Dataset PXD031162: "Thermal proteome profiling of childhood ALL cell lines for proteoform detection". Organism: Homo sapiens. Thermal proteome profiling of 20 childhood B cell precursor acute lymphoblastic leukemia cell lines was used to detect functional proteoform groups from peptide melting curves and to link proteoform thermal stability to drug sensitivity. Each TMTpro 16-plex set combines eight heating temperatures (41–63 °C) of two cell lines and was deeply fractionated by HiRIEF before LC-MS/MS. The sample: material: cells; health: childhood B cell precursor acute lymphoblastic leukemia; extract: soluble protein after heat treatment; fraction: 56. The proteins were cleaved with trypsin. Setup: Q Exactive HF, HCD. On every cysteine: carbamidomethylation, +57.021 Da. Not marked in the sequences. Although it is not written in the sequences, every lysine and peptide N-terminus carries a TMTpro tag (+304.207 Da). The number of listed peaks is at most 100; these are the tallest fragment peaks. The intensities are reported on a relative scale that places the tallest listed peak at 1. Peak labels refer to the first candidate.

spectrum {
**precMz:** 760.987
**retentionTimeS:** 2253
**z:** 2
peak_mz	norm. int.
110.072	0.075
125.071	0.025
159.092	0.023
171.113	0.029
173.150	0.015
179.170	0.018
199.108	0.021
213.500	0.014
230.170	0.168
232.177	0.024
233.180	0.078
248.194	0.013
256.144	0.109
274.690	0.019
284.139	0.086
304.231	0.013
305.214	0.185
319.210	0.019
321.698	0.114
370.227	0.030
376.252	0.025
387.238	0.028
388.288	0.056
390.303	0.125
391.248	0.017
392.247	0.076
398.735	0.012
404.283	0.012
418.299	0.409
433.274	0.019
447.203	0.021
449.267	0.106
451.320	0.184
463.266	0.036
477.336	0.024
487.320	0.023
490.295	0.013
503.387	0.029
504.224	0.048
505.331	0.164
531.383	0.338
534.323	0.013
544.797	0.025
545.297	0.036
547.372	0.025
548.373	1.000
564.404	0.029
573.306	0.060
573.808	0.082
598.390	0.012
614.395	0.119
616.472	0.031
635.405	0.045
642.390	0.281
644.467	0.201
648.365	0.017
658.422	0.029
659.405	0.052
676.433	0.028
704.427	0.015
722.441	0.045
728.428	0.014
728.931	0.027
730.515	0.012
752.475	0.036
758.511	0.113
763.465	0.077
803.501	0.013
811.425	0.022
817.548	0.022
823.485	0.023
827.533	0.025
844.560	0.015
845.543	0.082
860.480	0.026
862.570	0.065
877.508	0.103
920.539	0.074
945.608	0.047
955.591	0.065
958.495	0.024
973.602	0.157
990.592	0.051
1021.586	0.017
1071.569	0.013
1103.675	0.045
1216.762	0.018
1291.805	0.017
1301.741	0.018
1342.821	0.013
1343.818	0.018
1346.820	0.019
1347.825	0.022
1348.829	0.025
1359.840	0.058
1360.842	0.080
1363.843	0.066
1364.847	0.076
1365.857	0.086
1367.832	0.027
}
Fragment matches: 305.21 is whole tag, 390.30 is a(1), 418.30 is b(1), 451.32 is y(1), 503.39 is a(2), 531.38 is b(2), 548.37 is y(2), 616.47 is a(3), 644.47 is b(3), 658.42 is y(3)-H2O, 659.41 is y(3)-NH3, 676.43 is y(3), 730.52 is a(4), 752.48 is prec-NH3(2+), 758.51 is b(4), 763.47 is y(4), 817.55 is a(5), 827.53 is b(5)-H2O, 845.54 is b(5), 860.48 is y(5)-NH3, 877.51 is y(5), 945.61 is a(6), 955.59 is b(6)-H2O, 973.60 is b(6), 990.59 is y(6), 1103.68 is y(7)
Best hit: LLINSQPK 99%
Modified residues: only the fixed ones | Calculated monoisotopic mass: 1519.9583 Da | Intensity explained: 52% | Cleavages seen: 7 of 7 | Protein match: NOP protein chaperone 1 (NOPCHAP1, Q8N5I9) | Protein positions: 44-51 | Measured neutral mass: 1519.959 Da | Stretches of unproven order: none